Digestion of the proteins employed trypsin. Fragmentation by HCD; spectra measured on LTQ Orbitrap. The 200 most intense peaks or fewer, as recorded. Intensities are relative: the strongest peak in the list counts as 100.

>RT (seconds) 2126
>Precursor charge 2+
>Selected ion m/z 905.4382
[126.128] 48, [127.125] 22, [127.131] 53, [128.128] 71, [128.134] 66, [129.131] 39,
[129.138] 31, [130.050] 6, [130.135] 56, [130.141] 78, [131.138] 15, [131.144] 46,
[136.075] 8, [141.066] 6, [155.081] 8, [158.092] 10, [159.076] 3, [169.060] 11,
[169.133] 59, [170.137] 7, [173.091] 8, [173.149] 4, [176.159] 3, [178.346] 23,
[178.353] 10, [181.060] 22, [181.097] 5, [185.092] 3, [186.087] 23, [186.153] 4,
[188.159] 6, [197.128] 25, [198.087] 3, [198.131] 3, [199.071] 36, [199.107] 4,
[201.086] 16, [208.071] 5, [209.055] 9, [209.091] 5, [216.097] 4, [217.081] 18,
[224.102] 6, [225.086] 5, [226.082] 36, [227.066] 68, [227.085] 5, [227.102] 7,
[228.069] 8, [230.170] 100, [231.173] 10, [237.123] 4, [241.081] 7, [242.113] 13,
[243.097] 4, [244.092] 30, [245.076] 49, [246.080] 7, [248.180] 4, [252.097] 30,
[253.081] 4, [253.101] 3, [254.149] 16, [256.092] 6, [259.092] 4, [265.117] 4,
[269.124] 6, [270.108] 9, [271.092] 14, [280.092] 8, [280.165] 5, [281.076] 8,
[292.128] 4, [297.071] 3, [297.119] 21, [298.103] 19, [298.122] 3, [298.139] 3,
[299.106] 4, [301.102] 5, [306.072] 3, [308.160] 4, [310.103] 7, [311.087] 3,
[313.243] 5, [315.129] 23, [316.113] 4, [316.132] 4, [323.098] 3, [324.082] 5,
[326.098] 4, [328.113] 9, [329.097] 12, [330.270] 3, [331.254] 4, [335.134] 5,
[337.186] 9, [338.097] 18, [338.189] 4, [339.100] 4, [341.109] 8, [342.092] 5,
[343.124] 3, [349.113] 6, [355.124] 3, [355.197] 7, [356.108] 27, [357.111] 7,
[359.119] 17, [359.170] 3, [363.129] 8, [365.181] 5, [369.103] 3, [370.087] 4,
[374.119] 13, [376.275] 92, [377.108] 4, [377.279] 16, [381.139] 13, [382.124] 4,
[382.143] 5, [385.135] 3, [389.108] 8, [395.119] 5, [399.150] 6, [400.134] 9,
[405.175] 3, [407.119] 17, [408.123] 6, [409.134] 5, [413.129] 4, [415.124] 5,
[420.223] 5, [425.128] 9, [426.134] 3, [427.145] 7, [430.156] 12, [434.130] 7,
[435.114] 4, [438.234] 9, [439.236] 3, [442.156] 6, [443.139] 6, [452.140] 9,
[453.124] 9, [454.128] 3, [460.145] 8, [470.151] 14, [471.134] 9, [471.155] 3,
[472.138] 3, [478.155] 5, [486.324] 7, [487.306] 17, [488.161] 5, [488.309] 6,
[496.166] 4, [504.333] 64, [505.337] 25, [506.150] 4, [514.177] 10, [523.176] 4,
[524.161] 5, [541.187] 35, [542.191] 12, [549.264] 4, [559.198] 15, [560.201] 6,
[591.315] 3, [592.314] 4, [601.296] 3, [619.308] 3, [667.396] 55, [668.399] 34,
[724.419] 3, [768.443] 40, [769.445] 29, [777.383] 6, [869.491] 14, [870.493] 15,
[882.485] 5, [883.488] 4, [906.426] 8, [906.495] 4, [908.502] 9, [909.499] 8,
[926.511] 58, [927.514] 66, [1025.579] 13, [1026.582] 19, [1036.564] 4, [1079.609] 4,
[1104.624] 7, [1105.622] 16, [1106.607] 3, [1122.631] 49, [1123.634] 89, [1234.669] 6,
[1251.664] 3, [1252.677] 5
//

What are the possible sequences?
EDENAEPVGTTYQK[+229.1629], 99%

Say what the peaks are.
376.275 y1 | 504.333 y2 | 667.396 y3 | 768.443 y4 | 869.491 y5 | 926.511 y6 | 1025.579 y7 | 1122.631 y8 | 1251.664 y9 | 245.076 b2 | 374.119 b3 | 488.161 b4 | 559.198 b5 | 486.324 y2-H2O | 487.306 y2-NH3 | 908.502 y6-H2O | 1104.624 y8-H2O | 227.066 b2-H2O | 356.108 b3-H2O | 470.151 b4-H2O | 471.134 b4-NH3 | 541.187 b5-H2O | 217.081 a2 | 254.149 internal PVG | 297.119 internal ENA-H2O | 298.139 internal AEP | 315.129 internal ENA | 341.109 internal DEN-H2O | 355.197 internal PVGT | 359.119 internal DEN | 430.156 internal DENA | 619.308 internal PVGTTY | 136.075 imm(Y) | 230.170 tag ion | 126.128 tag reporter | 127.125 tag reporter | 127.131 tag reporter | 128.128 tag reporter | 128.134 tag reporter | 129.131 tag reporter | 129.138 tag reporter | 130.135 tag reporter | 130.141 tag reporter | 131.138 tag reporter | 131.144 tag reporter | 228.069 b2-H2O isotope | 231.173 tag ion isotope | 246.080 b2 isotope | 298.122 internal ENA-H2O isotope | 316.132 internal ENA isotope | 357.111 b3-H2O isotope | 377.279 y1 isotope | 471.155 b4-H2O isotope | 472.138 b4-NH3 isotope | 488.309 y2-NH3 isotope | 505.337 y2 isotope | 542.191 b5-H2O isotope | 560.201 b5 isotope | 668.399 y3 isotope | 769.445 y4 isotope | 870.493 y5 isotope | 909.499 y6-H2O isotope | 927.514 y6 isotope

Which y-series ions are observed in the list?
y1, y2, y3, y4, y5, y6, y7, y8 and y9.

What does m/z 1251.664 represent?
m/z 1251.664 corresponds to y9, i.e. the last 9 residues (EPVGTTYQK), charge 1+.